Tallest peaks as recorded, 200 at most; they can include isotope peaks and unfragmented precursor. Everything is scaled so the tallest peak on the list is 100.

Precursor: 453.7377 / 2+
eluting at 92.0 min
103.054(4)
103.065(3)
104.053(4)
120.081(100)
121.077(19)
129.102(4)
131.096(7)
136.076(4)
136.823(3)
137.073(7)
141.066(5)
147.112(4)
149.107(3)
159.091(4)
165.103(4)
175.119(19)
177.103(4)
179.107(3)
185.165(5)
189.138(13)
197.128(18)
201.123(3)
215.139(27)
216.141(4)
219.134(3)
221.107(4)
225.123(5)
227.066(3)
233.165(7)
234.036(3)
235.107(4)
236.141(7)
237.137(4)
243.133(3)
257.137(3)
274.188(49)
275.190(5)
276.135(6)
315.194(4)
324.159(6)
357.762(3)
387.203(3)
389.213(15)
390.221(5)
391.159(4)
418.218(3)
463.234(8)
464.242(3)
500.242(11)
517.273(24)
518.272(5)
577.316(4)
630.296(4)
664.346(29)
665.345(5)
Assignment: ELFQDVR
Chance of being right: 0.98
Competing matches: -
Mods: none; Chemical formula: C40H63N11O13; Precursor error: +0.2 ppm; Share of listed intensity explained: 60%; Bond coverage: 5 of 6; From protein: Water stress and hypersensitive response domain-containing protein (LOC112274594, A0A2K1IRI2); Protein positions: 142-148; Organism: Physcomitrium patens; Residues whose order the peaks leave open: E1-L2
Peaks accounted for:
120.081 Imm-F
175.119 y1
215.139 a2
216.141 a2 13C
225.123 b2-H2O
243.133 b2
274.188 y2
275.190 y2 13C
276.135 int FQ
324.159 y5-NH3^2
389.213 y3
390.221 y3 13C
391.159 int FQD
517.273 y4
518.272 y4 13C
664.346 y5
665.345 y5 13C

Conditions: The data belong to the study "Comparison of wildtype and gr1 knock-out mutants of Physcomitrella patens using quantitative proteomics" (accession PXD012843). Sample: Physcomitrium patens. Sample conditions: material: protonema; treatment: low light; mixed genotypes: wild type background (plastid roGFP2 sensor line) and gr1 knockout. The protein sample was treated with trypsin for digestion. Instrument used: Q Exactive. Fragmentation used: HCD.